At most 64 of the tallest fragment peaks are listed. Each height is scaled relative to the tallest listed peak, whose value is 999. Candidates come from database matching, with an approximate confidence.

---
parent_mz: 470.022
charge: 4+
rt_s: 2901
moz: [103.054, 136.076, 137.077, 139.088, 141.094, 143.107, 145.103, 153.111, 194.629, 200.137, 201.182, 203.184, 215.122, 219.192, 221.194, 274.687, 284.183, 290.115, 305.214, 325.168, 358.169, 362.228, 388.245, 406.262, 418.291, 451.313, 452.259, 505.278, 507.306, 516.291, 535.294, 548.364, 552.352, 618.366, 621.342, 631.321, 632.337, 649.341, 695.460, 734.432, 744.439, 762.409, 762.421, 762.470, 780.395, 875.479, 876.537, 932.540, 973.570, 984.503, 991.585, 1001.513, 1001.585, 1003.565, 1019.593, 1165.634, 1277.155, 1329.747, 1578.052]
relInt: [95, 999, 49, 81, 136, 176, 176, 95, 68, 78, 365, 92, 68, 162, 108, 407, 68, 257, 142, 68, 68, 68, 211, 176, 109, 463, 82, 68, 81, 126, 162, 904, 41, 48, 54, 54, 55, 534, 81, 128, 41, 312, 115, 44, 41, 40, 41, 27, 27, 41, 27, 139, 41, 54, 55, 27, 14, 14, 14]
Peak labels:
136.076  immonium Y
548.364  y2
649.341  b3
451.313  y1
274.687  y2 2+
406.262  b1
535.294  b2
734.432  a4
762.421  b4
507.306  a2
621.342  a3
631.321  b3-H2O
932.540  b6
Matches:
- [iTRAQ8plex]-TENLLGSYFPK[iTRAQ8plex] - 0.99
Formula: C73[13C]14H137N19[15N]2O24; Calculated monoisotopic mass: 1876.0556 Da; Explained intensity: 49%; Backbone bonds with an ion: 7 of 10; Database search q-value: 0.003; Source protein: Proteasome activator complex subunit 1 (PSME1, Q06323); Protein positions: 25-35; Measured neutral mass: 1876.059 Da; Residues the ladder does not order: L5-G6, S7-F9

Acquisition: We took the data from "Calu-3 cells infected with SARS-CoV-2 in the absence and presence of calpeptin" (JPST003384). The sample under study is from Homo sapiens. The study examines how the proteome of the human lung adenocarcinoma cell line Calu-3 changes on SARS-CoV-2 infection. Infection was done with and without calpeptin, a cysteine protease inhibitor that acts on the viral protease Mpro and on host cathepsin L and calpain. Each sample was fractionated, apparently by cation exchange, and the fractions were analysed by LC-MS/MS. Cleaved with trypsin. For these measurements the instrument was TripleTOF 5600.